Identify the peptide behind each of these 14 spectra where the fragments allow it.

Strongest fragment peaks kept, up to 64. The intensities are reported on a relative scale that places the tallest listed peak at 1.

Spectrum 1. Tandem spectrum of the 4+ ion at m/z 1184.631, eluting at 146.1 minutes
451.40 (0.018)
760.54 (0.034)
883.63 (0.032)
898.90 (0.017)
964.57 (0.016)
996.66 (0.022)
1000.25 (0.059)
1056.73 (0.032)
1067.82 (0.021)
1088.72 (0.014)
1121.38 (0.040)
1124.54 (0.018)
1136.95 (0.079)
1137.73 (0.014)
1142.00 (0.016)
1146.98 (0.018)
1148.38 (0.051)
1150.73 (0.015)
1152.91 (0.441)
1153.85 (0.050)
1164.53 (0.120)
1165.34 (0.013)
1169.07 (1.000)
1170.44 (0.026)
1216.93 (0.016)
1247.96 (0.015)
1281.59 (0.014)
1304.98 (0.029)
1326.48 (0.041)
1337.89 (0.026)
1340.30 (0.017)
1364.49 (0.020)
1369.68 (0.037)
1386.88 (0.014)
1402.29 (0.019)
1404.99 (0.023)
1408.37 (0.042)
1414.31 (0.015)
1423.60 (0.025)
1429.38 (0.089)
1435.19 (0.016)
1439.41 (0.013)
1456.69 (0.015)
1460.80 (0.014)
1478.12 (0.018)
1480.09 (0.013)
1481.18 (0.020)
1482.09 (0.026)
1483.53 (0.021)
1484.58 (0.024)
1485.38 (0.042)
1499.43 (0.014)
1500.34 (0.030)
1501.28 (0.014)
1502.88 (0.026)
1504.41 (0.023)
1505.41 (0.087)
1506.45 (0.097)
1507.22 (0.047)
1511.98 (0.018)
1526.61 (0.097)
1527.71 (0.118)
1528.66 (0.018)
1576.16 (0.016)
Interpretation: [TMTpro]-QVLDNLTMEK[TMTpro]SDLEM[Dioxidation]QYETLQEELM[Oxidation]ALK[TMTpro]K[TMTpro] (confidence 0.15); or [TMTpro]-QVLDNLTM[Oxidation]EK[TMTpro]SDLEMQYETLQEELM[Dioxidation]ALK[TMTpro]K[TMTpro] (confidence 0.10); or [TMTpro]-QVLDNLTM[Oxidation]EK[TMTpro]SDLEM[Dioxidation]QYETLQEELMALK[TMTpro]K[TMTpro] (confidence 0.10)
Annotated peaks, assuming the first: y2 883.63, y3 996.66, y4 1067.82, y26+++ 1364.49, b4 760.54, b18++ 1404.99, b20-H2O++ 1502.88, b28+++ or y28-H2O+++ 1429.38

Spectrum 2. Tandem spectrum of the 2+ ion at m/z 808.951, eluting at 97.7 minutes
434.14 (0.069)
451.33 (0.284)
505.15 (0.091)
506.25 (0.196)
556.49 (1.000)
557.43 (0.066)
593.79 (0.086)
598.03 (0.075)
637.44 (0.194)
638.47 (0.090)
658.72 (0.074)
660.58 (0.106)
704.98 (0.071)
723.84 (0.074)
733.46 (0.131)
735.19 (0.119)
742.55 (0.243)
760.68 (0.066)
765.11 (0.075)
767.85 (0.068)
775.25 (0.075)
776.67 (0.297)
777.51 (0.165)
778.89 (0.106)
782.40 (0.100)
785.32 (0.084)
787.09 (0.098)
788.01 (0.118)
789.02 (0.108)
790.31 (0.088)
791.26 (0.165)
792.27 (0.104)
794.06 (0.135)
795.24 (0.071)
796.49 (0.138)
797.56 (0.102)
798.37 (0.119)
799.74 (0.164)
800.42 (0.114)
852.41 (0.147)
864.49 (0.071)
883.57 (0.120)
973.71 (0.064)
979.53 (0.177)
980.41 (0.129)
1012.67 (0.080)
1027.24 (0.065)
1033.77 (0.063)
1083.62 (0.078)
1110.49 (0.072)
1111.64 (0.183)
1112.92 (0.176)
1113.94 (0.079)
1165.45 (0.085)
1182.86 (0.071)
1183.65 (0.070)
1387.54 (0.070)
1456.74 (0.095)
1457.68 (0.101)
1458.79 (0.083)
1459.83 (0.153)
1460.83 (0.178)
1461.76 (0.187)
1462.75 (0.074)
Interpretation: [TMTpro]-EVAEMDSVK[TMTpro] with an M+1 precursor (confidence 0.99)
Protein's organism: Homo sapiens
Annotated peaks: y1 451.33, y3 637.44, y5 883.57, y6 1012.67, y7 1083.62, b4 733.46, b5 864.49, b6 979.53, p-H2O++ 799.74, y3 13C 638.47, b6 13C 980.41

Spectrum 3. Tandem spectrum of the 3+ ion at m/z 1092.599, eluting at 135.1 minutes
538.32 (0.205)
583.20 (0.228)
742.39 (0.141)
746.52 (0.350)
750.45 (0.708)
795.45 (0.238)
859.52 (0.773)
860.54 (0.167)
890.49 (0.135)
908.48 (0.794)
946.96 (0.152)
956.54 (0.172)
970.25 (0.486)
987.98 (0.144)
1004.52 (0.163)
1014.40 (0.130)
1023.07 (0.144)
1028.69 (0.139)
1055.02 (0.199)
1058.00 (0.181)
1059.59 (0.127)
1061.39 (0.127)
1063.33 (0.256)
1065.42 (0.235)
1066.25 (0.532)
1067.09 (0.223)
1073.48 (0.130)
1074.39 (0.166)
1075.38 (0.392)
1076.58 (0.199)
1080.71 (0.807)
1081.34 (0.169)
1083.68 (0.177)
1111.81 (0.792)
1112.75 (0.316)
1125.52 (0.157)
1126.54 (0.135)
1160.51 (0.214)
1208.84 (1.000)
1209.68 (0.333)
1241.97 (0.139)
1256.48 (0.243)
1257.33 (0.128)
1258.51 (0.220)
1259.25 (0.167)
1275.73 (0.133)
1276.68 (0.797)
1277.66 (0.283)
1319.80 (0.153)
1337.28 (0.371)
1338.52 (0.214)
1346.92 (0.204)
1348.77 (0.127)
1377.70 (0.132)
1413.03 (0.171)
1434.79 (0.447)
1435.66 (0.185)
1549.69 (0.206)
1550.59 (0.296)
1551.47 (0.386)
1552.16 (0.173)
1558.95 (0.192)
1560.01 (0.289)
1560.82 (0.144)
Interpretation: [TMTpro]-AELQLPPPPPPGHYGAWAAQELQAK[TMTpro] with an M+1 precursor (confidence 0.35)
Annotated peaks: y9 1348.77, y16++ 1014.40, y17++ 1063.33, y18++ 1111.81, y19++ 1160.51, y20++ 1208.84, b4 746.52, b5 859.52, b6 956.54, b24++ 1413.03, b18-H2O++ 1083.68, b5 13C 860.54

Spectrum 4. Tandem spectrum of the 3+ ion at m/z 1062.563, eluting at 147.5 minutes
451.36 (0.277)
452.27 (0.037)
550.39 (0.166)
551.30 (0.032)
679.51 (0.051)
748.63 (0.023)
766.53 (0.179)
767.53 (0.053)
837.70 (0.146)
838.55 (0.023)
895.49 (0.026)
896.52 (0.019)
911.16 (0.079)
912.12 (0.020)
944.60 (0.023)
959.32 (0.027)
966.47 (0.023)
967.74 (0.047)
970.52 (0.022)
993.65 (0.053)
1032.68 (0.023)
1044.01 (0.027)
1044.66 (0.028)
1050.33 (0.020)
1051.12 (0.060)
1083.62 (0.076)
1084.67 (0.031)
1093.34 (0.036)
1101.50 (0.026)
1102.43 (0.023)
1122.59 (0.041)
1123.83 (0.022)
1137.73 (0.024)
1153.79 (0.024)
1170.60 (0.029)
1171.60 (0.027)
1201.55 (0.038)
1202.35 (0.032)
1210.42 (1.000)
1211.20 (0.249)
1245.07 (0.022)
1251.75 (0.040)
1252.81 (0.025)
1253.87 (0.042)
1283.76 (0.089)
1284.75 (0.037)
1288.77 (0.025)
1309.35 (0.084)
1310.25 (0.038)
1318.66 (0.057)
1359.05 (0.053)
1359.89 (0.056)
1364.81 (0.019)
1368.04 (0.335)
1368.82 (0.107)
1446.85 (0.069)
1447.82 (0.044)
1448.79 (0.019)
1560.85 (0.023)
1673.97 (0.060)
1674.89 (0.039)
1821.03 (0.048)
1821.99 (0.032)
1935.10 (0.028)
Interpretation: [TMTpro]-SEGYNDLSLYN[Deamidated]LFLEENISEVK[TMTpro] (confidence 0.50); or [TMTpro]-SEGYNDLSLYNLFLEENISEVK[TMTpro] with an M+1 precursor (confidence 0.25); or [TMTpro]-SEGYN[Deamidated]DLSLYNLFLEENISEVK[TMTpro] (confidence 0.05)
Protein's organism: Homo sapiens
Annotated peaks, assuming the first: y1 451.36, y3 679.51, y4 766.53, y6 993.65, y7 1122.59, y8 1251.75, y9 1364.81, b6 970.52, b7 1083.62, b8 1170.60, b9 1283.76, b10 1446.85, b12 1674.89, b12++ 837.70, b13 1821.99, b14 1935.10, b15++ 1032.68, b18++ 1210.42, b20++ 1318.66, b21++ 1368.04, y2 or a3 550.39, y1 13C 452.27, y4 13C 767.53, b7 13C 1084.67, b8 13C 1171.60, y8 13C 1252.81, b9 13C 1284.75, b10 13C 1447.82

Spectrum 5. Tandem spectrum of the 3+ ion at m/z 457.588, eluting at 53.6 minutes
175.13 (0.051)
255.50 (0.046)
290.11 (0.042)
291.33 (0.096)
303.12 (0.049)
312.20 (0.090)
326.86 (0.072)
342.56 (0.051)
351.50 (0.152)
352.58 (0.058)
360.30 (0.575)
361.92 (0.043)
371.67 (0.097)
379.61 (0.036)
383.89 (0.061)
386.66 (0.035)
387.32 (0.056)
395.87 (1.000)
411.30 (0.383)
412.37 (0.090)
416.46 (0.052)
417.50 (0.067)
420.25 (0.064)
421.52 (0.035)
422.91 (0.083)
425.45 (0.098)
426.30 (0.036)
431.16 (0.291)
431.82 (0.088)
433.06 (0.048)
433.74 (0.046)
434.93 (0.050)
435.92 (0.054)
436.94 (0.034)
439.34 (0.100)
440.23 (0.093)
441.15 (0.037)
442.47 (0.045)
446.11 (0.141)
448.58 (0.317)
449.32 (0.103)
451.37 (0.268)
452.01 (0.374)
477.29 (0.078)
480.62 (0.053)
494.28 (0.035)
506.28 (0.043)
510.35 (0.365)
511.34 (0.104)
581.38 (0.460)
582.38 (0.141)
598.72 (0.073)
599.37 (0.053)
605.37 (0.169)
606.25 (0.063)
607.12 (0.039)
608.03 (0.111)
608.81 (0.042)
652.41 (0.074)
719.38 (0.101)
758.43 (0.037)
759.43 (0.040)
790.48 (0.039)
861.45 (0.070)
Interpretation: [TMTpro]-N[Deamidated]GQNAAVVHR (confidence 0.99)
Protein's organism: Homo sapiens
Annotated peaks: y1 175.13, y2 312.20, y3 411.30, y4 510.35, y5 581.38, y5++ 291.33, y6 652.41, y6++ 326.86, y7++ 383.89, b1 420.25, b2 477.29, b3 605.37, b4 719.38, b4++ 360.30, b5 790.48, b5++ 395.87, b6 861.45, b6++ 431.16, a2 449.32, y3 13C 412.37, y4 13C 511.34, y5 13C 582.38, b3 13C 606.25

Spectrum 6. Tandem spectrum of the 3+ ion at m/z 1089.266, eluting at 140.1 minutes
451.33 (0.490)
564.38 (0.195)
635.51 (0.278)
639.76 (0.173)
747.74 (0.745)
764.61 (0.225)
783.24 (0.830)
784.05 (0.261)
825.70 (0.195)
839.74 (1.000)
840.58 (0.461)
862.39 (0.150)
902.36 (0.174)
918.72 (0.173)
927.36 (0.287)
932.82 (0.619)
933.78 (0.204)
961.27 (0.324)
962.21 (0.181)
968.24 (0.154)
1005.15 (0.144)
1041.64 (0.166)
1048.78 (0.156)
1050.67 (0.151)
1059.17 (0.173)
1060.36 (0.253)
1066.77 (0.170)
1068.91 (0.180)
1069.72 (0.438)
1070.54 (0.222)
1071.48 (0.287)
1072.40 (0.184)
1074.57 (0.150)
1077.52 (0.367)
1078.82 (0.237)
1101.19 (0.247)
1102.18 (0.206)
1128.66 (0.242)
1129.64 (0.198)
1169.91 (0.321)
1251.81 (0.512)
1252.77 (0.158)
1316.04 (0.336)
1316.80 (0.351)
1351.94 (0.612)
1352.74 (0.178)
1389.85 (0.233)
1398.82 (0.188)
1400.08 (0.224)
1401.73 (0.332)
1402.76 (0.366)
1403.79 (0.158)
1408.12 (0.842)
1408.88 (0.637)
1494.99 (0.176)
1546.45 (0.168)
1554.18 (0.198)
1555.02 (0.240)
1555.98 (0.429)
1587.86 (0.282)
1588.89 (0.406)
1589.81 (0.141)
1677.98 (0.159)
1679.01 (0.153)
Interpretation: [TMTpro]-ALK[TMTpro]EN[Deamidated]ITDAIWGSESNYEAIK[TMTpro] (confidence 0.85)
Protein's organism: Homo sapiens
Annotated peaks: y1 451.33, y2 564.38, y3 635.51, y4 764.61, y6 1041.64, y7 1128.66, y10 1401.73, y11 1587.86, b4 1050.67, b8 1494.99, b10++ 839.74, b11++ 932.82, b12++ 961.27, b13++ 1005.15, b14++ 1069.72, b16++ 1169.91, b17++ 1251.81, b18++ 1316.04, b19++ 1351.94, b20++ 1408.12, y7 13C 1129.64, y10 13C 1402.76

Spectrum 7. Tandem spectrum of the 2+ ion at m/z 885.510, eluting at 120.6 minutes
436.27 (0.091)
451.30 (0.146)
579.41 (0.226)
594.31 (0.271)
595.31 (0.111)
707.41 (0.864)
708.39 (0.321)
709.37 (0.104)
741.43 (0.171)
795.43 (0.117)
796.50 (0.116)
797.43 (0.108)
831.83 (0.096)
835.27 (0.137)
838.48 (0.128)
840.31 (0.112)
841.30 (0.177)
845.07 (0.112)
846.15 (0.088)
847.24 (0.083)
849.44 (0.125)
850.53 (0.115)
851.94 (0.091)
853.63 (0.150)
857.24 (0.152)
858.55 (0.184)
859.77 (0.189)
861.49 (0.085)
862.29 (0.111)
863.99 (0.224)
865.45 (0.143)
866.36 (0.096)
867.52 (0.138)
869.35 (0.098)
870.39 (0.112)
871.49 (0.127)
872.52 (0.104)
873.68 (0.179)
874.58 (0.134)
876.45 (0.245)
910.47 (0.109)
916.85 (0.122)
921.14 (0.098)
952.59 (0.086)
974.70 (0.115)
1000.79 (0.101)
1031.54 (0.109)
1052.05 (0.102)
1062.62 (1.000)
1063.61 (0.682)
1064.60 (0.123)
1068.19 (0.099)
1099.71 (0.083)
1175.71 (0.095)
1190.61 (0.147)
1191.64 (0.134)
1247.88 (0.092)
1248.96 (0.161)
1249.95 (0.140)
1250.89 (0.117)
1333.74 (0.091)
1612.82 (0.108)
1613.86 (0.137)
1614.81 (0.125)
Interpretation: [TMTpro]-MSAIPGLTDQK[TMTpro] with an M+1 precursor (confidence 0.99)
Protein's organism: Homo sapiens
Annotated peaks: y1 451.30, y2 579.41, y4 795.43, y7 1062.62, y8 1175.71, y10 1333.74, b1 436.27, b3 594.31, b4 707.41, b6 861.49, b7 974.70, b9 1190.61, b3 13C 595.31, b4 13C 708.39, y7 13C 1063.61, b9 13C 1191.64

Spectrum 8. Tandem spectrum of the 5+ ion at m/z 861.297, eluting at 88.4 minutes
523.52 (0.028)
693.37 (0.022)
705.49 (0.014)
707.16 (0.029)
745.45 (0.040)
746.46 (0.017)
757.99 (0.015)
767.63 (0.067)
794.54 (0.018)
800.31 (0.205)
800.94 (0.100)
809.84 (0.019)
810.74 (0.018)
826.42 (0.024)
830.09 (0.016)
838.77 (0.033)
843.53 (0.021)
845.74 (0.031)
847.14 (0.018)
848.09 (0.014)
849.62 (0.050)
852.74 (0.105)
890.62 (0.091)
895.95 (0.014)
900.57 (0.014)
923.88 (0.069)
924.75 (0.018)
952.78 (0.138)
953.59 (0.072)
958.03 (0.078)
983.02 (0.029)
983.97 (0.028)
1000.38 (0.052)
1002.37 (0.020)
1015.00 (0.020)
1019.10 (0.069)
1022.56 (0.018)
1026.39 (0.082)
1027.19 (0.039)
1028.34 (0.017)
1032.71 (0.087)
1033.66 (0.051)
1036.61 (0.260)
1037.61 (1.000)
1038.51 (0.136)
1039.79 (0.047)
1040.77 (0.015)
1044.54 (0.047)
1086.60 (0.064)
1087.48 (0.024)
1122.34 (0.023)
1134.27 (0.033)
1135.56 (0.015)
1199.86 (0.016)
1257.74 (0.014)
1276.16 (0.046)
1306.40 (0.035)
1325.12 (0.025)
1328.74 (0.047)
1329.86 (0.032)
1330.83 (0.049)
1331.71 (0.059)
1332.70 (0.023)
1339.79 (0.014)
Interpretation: [TMTpro]-ATPMPSRPSTTPFIDK[TMTpro]K[TMTpro]PTSAK[TMTpro]PSSTTPR with an M+1 precursor (confidence 0.75)
Annotated peaks: y7 745.45, y14+++ 800.31, b10 1330.83, b15++ 952.78, b21-H2O+++ or b21-NH3+++ 1036.61, y7 13C 746.46

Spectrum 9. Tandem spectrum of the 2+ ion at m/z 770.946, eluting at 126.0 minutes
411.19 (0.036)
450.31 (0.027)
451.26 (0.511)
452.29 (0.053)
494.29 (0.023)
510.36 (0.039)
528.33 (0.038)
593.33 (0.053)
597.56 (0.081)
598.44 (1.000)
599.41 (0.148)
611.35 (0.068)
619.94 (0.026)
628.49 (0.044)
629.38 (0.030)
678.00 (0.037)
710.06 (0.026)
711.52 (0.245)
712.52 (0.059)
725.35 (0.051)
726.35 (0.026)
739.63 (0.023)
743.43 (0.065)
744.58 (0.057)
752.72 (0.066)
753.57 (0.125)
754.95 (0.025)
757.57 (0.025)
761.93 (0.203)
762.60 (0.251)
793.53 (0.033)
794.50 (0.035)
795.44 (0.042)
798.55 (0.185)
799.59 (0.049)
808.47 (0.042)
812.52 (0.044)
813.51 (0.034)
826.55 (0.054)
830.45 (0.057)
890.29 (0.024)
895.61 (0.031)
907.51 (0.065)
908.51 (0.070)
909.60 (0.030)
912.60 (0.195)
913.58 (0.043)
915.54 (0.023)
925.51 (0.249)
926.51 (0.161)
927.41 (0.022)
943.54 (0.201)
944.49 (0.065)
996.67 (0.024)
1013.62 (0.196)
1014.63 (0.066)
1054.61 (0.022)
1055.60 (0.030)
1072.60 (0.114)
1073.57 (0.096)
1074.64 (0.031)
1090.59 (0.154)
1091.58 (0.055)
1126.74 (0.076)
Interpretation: VSVELTNSLFK[TMTpro] (confidence 0.99)
Protein's organism: Homo sapiens
Annotated peaks: y1 451.26, y2 598.44, y3 711.52, y4 798.55, y5 912.60, y6 1013.62, y7 1126.74, b5 528.33, b7 743.43, b8 830.45, b9 943.54, b10 1090.59, y5-NH3 895.61, y6-NH3 996.67, b5-H2O 510.36, b6-H2O 611.35, b7-H2O 725.35, b8-H2O 812.52, b9-H2O 925.51, b10-H2O 1072.60, a9 915.54, p-H2O++ 761.93, y1 13C 452.29, y2 13C 599.41, y3 13C 712.52, y4 13C 799.59, y5 13C 913.58, b9 13C 944.49, y6 13C 1014.63, b10 13C 1091.58

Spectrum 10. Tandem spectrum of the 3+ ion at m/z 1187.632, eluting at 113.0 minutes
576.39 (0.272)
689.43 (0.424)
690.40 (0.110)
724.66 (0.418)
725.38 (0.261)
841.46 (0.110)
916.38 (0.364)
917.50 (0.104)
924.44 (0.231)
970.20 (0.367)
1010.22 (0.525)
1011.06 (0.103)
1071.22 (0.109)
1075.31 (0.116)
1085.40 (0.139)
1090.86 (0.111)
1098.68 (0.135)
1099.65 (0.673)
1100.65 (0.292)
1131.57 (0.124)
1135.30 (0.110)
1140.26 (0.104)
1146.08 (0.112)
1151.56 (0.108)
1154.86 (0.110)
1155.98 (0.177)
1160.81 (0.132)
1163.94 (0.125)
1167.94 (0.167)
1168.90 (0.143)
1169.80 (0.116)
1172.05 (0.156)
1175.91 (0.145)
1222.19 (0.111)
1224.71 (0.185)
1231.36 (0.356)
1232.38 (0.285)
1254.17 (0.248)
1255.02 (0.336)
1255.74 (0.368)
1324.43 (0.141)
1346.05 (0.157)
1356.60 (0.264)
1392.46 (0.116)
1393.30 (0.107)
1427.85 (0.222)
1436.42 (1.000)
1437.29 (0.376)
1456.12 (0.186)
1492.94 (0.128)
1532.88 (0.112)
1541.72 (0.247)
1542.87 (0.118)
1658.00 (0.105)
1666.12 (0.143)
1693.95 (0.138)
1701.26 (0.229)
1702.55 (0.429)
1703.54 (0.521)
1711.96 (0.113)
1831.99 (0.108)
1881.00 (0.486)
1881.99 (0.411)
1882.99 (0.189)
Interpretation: [TMTpro]-SALIPQHSAGC[Carbamidomethyl]DSTPTTK[TMTpro]PQ[Deamidated]WSLELAR (confidence 0.50); or [TMTpro]-SALIPQHSAGC[Carbamidomethyl]DSTPTTK[TMTpro]PQWSLELAR with an M+1 precursor (confidence 0.20); or [TMTpro]-SALIPQ[Deamidated]HSAGC[Carbamidomethyl]DSTPTTK[TMTpro]PQWSLELAR (confidence 0.10)
Annotated peaks, assuming the first: y10 1532.88, y13 1831.99, y13++ 916.38, y15++ 1010.22, y20++ 1255.74, y21++ 1324.43, y23++ 1436.42, b3 576.39, b4 689.43, b12 1541.72, b18++ 1231.36, b26++ 1693.95, b18-H2O++ 1222.19, b4 13C 690.40, b12 13C 1542.87

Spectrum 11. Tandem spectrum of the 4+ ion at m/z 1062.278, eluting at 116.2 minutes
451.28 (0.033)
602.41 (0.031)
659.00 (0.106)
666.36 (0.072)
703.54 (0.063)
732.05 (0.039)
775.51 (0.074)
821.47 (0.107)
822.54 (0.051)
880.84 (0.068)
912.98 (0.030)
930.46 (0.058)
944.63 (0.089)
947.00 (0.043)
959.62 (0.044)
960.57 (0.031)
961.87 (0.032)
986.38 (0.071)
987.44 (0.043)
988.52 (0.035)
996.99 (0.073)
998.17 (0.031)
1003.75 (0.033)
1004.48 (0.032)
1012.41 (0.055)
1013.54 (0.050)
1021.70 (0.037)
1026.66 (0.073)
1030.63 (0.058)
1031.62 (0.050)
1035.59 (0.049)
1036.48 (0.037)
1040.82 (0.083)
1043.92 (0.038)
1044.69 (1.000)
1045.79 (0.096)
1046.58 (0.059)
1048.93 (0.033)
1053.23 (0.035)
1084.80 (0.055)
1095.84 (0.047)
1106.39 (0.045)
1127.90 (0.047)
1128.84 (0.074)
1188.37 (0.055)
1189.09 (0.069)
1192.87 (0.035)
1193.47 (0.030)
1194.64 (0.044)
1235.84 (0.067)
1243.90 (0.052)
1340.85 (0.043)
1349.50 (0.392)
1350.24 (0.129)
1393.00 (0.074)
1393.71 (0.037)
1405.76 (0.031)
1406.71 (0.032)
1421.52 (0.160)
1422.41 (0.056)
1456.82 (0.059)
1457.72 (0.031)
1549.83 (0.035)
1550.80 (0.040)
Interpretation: [TMTpro]-SAQETPESSLAGSPDTESPVLVNDYEAESGN[Deamidated]ISQK[TMTpro] (confidence 0.35); or [TMTpro]-SAQETPESSLAGSPDTESPVLVN[Deamidated]DYEAESGNISQK[TMTpro] (confidence 0.30); or [TMTpro]-SAQETPESSLAGSPDTESPVLVNDYEAESGNISQK[TMTpro] with an M+1 precursor (confidence 0.10)
Annotated peaks, assuming the first: y1 451.28, y3 666.36, y17++ 1084.80, y22++ 1349.50, y24++ 1421.52, y25++ 1456.82, b5 821.47, b11 1405.76, b13 1549.83, b21++ 1194.64, b5 13C 822.54, b11 13C 1406.71, b13 13C 1550.80

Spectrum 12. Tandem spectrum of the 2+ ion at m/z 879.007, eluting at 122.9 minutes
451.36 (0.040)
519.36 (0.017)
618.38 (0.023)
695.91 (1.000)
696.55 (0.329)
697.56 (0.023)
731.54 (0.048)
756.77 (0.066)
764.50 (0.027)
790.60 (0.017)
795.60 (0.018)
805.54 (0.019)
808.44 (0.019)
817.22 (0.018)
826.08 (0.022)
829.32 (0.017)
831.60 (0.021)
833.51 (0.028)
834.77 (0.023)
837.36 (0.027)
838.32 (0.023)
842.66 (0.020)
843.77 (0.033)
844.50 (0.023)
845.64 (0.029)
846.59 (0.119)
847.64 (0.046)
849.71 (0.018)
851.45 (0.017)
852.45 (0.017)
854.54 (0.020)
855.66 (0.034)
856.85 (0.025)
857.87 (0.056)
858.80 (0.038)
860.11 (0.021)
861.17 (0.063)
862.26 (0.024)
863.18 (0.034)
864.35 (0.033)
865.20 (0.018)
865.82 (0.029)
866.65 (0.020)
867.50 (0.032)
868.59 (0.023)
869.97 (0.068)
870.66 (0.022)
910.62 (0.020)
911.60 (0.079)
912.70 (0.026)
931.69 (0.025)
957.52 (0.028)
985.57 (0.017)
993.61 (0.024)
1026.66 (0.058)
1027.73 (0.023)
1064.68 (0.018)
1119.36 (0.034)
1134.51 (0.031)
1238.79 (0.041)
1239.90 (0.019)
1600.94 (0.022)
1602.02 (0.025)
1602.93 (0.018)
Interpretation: [TMTpro]-VDVIN[Deamidated]FAQNK[TMTpro] (confidence 0.90)
Protein's organism: Homo sapiens
Annotated peaks: y1 451.36, y4 764.50, y5 911.60, y6 1026.66, y8 1238.79, b2 519.36, b3 618.38, b4 731.54, b5 846.59, b6 993.61, b7 1064.68, b5 13C 847.64, y5 13C 912.70, y6 13C 1027.73, y8 13C 1239.90

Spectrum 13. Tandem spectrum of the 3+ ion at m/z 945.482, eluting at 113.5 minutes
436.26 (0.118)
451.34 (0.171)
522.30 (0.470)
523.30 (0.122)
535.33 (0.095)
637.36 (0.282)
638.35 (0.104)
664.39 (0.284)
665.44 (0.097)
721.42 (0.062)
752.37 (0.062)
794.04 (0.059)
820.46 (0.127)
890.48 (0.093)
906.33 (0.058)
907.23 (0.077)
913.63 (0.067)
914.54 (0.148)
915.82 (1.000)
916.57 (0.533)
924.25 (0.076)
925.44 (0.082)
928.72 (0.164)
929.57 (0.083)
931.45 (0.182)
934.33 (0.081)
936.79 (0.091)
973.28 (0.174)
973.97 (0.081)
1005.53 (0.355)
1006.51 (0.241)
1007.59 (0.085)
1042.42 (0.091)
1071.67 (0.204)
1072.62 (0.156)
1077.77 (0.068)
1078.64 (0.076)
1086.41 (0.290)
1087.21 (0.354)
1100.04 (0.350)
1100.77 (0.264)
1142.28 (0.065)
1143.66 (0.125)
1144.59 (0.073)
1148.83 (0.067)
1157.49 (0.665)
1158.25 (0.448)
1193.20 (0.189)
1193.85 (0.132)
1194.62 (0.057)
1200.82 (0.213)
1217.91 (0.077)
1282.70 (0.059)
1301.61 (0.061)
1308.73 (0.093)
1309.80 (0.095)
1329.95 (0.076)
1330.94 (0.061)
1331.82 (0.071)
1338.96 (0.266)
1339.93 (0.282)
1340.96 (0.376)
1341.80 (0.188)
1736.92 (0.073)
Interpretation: [TMTpro]-MVEPEN[Deamidated]AVTITPLRPEDDYSPR (confidence 0.85)
Protein's organism: Homo sapiens
Annotated peaks: y4 522.30, y5 637.36, y6 752.37, y16++ 915.82, y17++ 973.28, y19++ 1086.41, b1 436.26, b2 535.33, b3 664.39, b5 890.48, b6 1005.53, b16++ 1042.42, b17++ 1100.04, b18++ 1157.49, y4 13C 523.30, y5 13C 638.35, b3 13C 665.44, b6 13C 1006.51

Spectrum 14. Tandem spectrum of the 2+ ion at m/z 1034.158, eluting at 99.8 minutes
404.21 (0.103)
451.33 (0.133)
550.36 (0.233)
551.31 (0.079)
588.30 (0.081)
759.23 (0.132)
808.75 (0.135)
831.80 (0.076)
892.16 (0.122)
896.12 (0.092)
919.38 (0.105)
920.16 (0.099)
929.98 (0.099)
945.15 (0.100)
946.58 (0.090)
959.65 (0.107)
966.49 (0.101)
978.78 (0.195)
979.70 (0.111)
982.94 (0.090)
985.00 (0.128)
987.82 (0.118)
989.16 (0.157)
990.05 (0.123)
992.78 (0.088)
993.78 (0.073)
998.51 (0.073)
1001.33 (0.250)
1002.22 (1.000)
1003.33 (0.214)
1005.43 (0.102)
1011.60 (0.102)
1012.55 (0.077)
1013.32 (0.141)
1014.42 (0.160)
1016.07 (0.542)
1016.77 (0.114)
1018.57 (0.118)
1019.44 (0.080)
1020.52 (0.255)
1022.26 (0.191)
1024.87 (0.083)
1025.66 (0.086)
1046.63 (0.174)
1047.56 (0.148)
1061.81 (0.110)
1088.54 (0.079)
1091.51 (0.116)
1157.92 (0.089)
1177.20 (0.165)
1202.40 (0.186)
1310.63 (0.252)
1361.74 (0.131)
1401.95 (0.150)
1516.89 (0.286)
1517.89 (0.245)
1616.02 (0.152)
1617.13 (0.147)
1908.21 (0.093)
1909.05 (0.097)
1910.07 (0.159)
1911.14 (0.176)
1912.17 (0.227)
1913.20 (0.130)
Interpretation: [TMTpro]-VALK[TMTpro]GPQVDVK[TMTpro] with an M+1 precursor (confidence 0.99)
Protein's organism: Homo sapiens
Annotated peaks: y1 451.33, y2 550.36, y7 1046.63, y10++ 831.80, b1 404.21, b3 588.30, b8 1401.95, b9 1516.89, b10 1616.02, p-H2O++ 1024.87, y2 13C 551.31, y7 13C 1047.56, b9 13C 1517.89, b10 13C 1617.13

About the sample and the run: The sample was obtained from Homo sapiens. The sample: strain: HEK293A; material: cells; extract: streptavidin pulldown of biotinylated proteins; multiplexed conditions: Galphaq(Q209L)-TurboID, Galphaq(wild type)-TurboID, TurboID-CaaX control. Protease used: trypsin. Fragment spectra were generated by CID and measured on Orbitrap Fusion. Expect fragment mass errors of up to 0.5 m/z.